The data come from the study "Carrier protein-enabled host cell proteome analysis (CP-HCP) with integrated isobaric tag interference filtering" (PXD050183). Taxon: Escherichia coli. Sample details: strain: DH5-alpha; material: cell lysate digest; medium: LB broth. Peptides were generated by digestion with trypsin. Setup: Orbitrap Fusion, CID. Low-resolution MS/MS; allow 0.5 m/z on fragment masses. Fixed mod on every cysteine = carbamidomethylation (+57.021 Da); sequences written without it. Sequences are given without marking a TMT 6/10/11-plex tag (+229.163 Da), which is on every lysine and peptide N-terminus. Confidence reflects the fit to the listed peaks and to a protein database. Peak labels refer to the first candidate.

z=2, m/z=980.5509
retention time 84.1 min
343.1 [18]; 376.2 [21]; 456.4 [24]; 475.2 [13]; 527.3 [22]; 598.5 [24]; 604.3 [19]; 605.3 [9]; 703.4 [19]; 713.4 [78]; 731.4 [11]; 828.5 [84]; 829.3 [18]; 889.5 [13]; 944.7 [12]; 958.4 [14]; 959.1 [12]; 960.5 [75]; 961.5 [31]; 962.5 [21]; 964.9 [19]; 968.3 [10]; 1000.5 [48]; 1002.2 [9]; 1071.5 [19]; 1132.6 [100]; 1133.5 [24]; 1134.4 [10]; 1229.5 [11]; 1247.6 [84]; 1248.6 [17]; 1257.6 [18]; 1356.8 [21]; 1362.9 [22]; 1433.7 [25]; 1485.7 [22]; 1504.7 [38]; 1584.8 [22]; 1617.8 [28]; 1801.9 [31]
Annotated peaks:
376.2: y1
475.2: y2
604.3: y3
703.4: y4
889.5: y5
960.5: y6
1132.6: y8
1247.6: y9
1433.7: y11
1504.7: y12
1617.8: y13
343.1: b1
456.4: b2
527.3: b3
598.5: b4
713.4: b5
828.5: b6
1000.5: b8
1071.5: b9
1257.6: b10
1356.8: b11
1485.7: b12
1584.8: b13
605.3: y3 M+1
829.3: b6 M+1
961.5: y6 M+1
1133.5: y8 M+1
1248.6: y9 M+1
Rank 1: IIAADN[Deamidated]GDAWVEVK, probability 99%
Molecular formula: C83[13C]8H144N18[15N]2O27
Precursor mass error: +7.8 ppm
Intensity explained: 84%
Cleavages seen: 12 of 13
Protein: Chaperone protein DnaK (dnaK, P0A6Z0)
Location: 93-106
Taxon: Escherichia coli
Residues whose order the peaks leave open: G7-D8